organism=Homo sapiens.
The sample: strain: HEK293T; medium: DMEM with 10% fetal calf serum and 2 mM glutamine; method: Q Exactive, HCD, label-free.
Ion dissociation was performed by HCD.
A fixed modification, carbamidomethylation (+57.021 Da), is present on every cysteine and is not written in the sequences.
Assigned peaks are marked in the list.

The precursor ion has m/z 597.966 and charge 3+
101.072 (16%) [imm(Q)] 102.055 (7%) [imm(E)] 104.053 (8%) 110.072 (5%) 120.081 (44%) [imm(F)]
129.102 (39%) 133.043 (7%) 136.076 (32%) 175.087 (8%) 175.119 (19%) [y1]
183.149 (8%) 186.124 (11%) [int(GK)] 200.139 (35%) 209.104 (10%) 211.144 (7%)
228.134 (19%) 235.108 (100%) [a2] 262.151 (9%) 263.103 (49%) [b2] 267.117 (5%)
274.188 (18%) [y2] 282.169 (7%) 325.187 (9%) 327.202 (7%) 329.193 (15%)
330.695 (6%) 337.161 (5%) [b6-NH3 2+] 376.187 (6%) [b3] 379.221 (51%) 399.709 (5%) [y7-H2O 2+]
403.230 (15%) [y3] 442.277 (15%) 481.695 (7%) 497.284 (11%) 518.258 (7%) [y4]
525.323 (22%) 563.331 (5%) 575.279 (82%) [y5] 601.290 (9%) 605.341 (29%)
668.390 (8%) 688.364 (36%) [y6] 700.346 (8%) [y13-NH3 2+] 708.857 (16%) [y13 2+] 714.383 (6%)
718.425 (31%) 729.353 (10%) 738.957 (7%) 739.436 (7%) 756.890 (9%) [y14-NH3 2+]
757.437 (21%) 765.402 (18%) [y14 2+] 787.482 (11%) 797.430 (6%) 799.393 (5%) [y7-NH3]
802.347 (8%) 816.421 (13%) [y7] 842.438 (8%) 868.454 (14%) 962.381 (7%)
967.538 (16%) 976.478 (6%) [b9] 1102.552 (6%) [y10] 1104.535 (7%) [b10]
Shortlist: {"DFLGKETGQQIGDEVR": 0.99}
Modified residues: none; Formula: C76H122N22O28; Bond coverage: 10 of 15; Organism: Homo sapiens; Residues whose order the peaks leave open: D1-F2, G4-E6, T7-Q9